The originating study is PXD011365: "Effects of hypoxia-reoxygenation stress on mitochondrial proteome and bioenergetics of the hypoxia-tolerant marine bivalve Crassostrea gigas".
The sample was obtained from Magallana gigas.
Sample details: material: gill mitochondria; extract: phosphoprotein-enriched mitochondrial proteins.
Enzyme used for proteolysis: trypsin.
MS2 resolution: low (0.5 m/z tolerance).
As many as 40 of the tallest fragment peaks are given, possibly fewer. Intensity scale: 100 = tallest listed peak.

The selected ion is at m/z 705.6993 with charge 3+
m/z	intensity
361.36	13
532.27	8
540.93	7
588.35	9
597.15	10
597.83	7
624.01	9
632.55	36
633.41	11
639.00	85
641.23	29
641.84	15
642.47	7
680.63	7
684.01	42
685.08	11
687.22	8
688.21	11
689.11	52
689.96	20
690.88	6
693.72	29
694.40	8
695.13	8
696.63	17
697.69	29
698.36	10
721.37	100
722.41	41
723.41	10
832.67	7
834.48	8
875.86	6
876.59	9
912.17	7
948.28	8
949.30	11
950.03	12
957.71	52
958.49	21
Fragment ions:
361.36: y6++
532.27: y9++
632.55: b11-H2O++
641.23: b11++
689.11: b12-H2O++
721.37: y6
722.41: y6 M+1
834.48: y7
912.17: b16-H2O++
957.71: y16++
Peptide call: SNPQEFHVLTQIPTTFQK
How sure: 90%
Mods: none; Chemical formula: C96H147N25O29; Precursor mass error: -1.7 ppm; Bond coverage: 4 of 17; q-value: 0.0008; Residues the ladder does not order: S1-N2, P3-L9, T10-Q11, P13-K18